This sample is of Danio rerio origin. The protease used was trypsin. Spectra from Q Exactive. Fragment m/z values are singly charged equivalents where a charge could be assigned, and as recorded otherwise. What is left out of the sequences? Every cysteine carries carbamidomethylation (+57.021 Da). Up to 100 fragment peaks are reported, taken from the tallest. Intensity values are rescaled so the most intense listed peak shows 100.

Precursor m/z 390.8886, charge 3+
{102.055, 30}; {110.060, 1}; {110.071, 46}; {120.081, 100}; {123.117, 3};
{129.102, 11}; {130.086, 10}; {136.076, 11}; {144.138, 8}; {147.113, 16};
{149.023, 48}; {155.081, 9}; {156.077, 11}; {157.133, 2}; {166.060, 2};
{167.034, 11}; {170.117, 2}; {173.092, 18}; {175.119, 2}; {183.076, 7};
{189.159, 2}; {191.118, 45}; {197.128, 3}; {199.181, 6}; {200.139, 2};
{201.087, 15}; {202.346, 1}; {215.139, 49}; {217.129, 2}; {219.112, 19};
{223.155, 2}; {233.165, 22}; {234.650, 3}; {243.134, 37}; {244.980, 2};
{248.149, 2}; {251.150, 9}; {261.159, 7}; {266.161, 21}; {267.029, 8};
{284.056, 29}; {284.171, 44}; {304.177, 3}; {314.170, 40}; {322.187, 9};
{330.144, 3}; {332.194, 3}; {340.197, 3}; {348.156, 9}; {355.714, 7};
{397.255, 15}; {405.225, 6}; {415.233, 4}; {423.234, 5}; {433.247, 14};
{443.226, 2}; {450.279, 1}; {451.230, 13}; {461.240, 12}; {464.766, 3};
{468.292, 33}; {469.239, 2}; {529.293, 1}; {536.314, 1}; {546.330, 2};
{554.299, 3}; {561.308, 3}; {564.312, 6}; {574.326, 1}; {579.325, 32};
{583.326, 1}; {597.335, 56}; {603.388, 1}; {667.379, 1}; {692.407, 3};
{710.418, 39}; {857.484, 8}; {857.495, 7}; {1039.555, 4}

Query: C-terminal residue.
K (lysine).

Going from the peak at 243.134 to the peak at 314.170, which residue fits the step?
Gap: 71.036 | Match: alanine (A) | Residue mass: 71.037

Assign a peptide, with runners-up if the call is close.
LEAFIEALHK [confident]

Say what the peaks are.
102.055 is immonium E, 110.071 is immonium H, 120.081 is immonium F, 129.102 is y(1)-H2O+, 130.086 is y(1)-NH3+, 147.113 is y(1)+, 173.092 is internal-EA-CO, 183.076 is internal-EA-H2O, 191.118 is internal-AF-CO, 201.087 is internal-EA, 215.139 is a(2)+, 219.112 is internal-AF, 223.155 is internal-LH-CO, 233.165 is internal-FI-CO, 234.650 is y(4)++, 243.134 is b(2)+, 251.150 is internal-LH, 261.159 is internal-FI, 266.161 is y(2)-H2O+, 284.171 is y(2)+, 314.170 is b(3)+, 322.187 is internal-ALH, 330.144 is internal-EAF-H2O, 332.194 is internal-AFI, 348.156 is internal-EAF, 355.714 is y(6)++, 397.255 is y(3)+, 443.226 is b(4)-H2O+, 450.279 is y(4)-H2O+, 451.230 is internal-EALH, 461.240 is b(4)+, 464.766 is y(8)++, 468.292 is y(4)+, 546.330 is a(5)+, 574.326 is b(5)+, 579.325 is y(5)-H2O+, 597.335 is y(5)+, 692.407 is y(6)-H2O+, 710.418 is y(6)+, 857.484 is y(7)+, 1039.555 is y(9)-H2O+

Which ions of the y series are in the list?
y1, y2, y3, y4, y5, y6, y7 and y8.

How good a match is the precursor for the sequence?
Error in ppm: -0.4 (calculated m/z 390.8888).

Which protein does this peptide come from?
Dynamin-like GTPase OPA1, mitochondrial (opa1, Q5U3A7), residues 955 to 964.

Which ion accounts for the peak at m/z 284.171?
It is y(2)+ at m/z 284.171: the last 2 residues (HK), charge 1+.